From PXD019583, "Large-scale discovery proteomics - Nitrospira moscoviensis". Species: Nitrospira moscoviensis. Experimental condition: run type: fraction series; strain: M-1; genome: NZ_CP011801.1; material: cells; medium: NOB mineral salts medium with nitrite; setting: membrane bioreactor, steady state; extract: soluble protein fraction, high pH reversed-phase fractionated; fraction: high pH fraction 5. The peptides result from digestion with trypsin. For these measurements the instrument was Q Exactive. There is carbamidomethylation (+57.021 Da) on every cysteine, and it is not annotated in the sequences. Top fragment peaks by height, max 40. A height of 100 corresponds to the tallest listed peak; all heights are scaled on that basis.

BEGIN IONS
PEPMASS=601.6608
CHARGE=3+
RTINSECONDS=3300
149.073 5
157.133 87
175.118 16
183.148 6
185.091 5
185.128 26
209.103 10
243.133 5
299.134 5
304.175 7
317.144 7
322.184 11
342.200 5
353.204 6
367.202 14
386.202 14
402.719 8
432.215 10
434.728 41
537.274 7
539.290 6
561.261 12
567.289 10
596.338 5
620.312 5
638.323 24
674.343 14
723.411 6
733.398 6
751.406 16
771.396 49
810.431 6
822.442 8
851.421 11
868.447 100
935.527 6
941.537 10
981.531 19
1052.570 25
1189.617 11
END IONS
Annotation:
| m/z | ion |
|---|---|
| 175.118 | y1 +R |
| 432.215 | y3 +QE |
| 561.261 | y4 +E |
| 674.343 | y5 +L |
| 771.396 | y6 +P |
| 386.202 | y6²⁺ |
| 868.447 | y7 +P |
| 434.728 | y7²⁺ |
| 981.531 | y8 +L |
| 1052.570 | y9 +A |
| 1189.617 | y10 +H |
| 185.128 | b2 +AL |
| 751.406 | b7 |
| 822.442 | b8 +A |
| 935.527 | b9 +L |
| 851.421 | y7-NH3 |
| 596.338 | b6-H2O |
| 733.398 | b7-H2O |
| 367.202 | b7-H2O²⁺ |
| 402.719 | b8-H2O²⁺ |
| 157.133 | a2 |
| 723.411 | a7 |
| 209.103 | int HA |
| 243.133 | int LE |
| 299.134 | int TTN-H2O |
| 317.144 | int TTN |
| 322.184 | int LHA |
First choice: ALTTNLHALPPLEQER
Confidence: 99%
Other candidates: none
Molecular formula: C79H131N23O25
Calculated mass: 1801.9686 Da
Cleavages seen: 10 of 15
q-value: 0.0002
Protein match: Uncharacterized protein (NITMOv2_0428, A0A0K2G7L1)
Position in protein: 45-60
Species: Nitrospira moscoviensis
Measured neutral mass: 1801.961 Da
Residues whose order the peaks leave open: A1-L2, T3-L6, Q14-E15